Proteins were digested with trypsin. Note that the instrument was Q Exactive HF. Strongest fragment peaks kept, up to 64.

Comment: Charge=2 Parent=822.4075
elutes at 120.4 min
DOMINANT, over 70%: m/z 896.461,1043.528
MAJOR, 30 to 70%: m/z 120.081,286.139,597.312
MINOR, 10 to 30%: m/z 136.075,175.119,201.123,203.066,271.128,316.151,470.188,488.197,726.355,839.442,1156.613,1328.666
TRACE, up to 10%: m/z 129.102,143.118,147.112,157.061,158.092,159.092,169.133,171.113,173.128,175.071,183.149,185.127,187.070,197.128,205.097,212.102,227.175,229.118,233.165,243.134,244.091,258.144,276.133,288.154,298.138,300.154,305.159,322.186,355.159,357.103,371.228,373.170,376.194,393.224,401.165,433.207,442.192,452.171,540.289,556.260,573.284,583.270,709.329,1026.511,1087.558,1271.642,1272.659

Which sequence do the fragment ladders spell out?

At charge 2+, a precursor m/z of 822.4075 gives a neutral mass of 1642.800 Da.

y ladder (C-terminus first), start = water + proton (19.018):
y1 175.119: +156.101 = R
y2 322.186: +147.067 = F
y3 393.224: +71.038 = A
y4 540.289: +147.065 = F
y5 597.312: +57.023 = G
y6 726.355: +129.043 = E
y7 839.442: +113.087 = L/I
y8 896.461: +57.019 = G
y9 1043.528: +147.067 = F
y10 1156.613: +113.085 = L/I
y11 1271.642: +115.029 = D
y12 1328.666: +57.024 = G
MH+ minus the last y ion: 315.14 = a gap, perhaps E + W

b ladder, starting at 1.007 for a proton, read from the N-terminus:
b2 203.066: +202.059 = a gap, perhaps A + M, or D + S
b3 316.151: +113.085 = L/I
b4 373.170: +57.019 = G
b5 488.197: +115.027 = D

Result: [202.059]LGDLFGLEGFAFR, incomplete where a mass is shown. I and L are not distinguished.

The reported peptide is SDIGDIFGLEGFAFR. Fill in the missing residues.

- SD: calculated 202.059, observed 202.059
The whole peptide comes to 1642.799 Da, against 1642.800 measured.

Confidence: 0.99
Annotation: [(175.119, "y1"), (322.186, "y2"), (393.224, "y3"), (540.289, "y4"), (597.312, "y5"), (726.355, "y6"), (839.442, "y7"), (896.461, "y8"), (1043.528, "y9"), (1156.613, "y10"), (1271.642, "y11"), (1328.666, "y12"), (203.066, "b2"), (316.151, "b3"), (373.170, "b4"), (488.197, "b5"), (158.092, "y1-NH3"), (305.159, "y2-NH3"), (376.194, "y3-NH3"), (709.329, "y6-NH3"), (1026.511, "y9-NH3"), (298.138, "b3-H2O"), (355.159, "b4-H2O"), (470.188, "b5-H2O"), (583.270, "b6-H2O"), (175.071, "a2"), (288.154, "a3"), (143.118, "internal IG-CO"), (171.113, "internal IG"), (187.070, "internal EG"), (201.123, "internal DI-CO"), (205.097, "internal FG"), (229.118, "internal DI"), (243.134, "internal LE"), (276.133, "internal GFA"), (286.139, "internal DIG"), (300.154, "internal GLE"), (401.165, "internal DIGD"), (433.207, "internal GDIF"), (120.081, "immonium F")]